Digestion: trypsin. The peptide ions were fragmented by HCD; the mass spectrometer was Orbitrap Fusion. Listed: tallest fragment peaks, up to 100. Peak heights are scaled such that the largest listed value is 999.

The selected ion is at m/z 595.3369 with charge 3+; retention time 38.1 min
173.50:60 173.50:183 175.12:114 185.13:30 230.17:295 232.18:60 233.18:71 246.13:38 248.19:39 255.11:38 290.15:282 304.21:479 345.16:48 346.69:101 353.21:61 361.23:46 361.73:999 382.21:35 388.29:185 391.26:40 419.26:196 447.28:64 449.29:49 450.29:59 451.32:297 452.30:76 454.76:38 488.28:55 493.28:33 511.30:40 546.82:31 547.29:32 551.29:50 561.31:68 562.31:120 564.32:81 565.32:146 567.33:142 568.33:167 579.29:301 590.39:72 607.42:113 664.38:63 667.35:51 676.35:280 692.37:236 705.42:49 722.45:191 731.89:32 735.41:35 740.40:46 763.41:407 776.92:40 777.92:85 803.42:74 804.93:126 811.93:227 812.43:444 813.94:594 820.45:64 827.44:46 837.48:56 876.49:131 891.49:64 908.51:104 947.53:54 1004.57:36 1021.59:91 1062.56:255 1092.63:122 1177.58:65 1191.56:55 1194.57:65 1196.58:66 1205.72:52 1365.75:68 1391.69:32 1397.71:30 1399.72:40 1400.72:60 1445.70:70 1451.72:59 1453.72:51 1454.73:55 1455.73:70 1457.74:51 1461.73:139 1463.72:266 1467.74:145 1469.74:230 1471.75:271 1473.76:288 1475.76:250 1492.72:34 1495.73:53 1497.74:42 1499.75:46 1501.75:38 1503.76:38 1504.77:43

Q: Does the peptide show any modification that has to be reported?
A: Yes; a TMTpro tag on the N-terminus, carbamidomethylation on C2 and a TMTpro tag on K10.

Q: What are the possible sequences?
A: (+304.21)-NC(+57.02)LALADDRK(+304.21)
How sure: 0.99

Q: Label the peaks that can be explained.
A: y(2)++ at 304.21 | C(+57.02)LA internal at 345.16 | y(3)-NH3++ at 353.21 | y(3)++ at 361.73 | a(1)+ at 391.26 | b(1)+ at 419.26 | y(1)+ at 451.32 | y(5)++ at 454.76 | y(6)++ at 511.30 | y(7)++ at 546.82 | a(2)+ at 551.29 | b(2)+ at 579.29 | y(2)-NH3+ at 590.39 | y(2)+ at 607.42 | a(3)+ at 664.38 | b(9)++ at 667.35 | b(3)+ at 692.37 | y(3)-NH3+ at 705.42 | y(3)+ at 722.45 | a(4)+ at 735.41 | b(4)+ at 763.41 | y(4)-NH3+ at 820.45 | y(4)+ at 837.48 | b(5)+ at 876.49 | y(5)-NH3+ at 891.49 | y(5)+ at 908.51 | b(6)+ at 947.53 | y(6)-NH3+ at 1004.57 | y(6)+ at 1021.59 | b(7)+ at 1062.56 | y(7)+ at 1092.63 | b(8)+ at 1177.58 | y(8)+ at 1205.72 | y(9)+ at 1365.75

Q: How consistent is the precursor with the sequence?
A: The calculated m/z comes out at 595.3375, for an error of -1.1 ppm.

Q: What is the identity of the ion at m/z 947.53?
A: The ion observed at m/z 947.53 is b(6)+. It represents the first 6 residues (NCLALA), charge 1+.

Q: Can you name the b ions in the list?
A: b1, b2, b3, b4, b5, b6, b7, b8 and b9.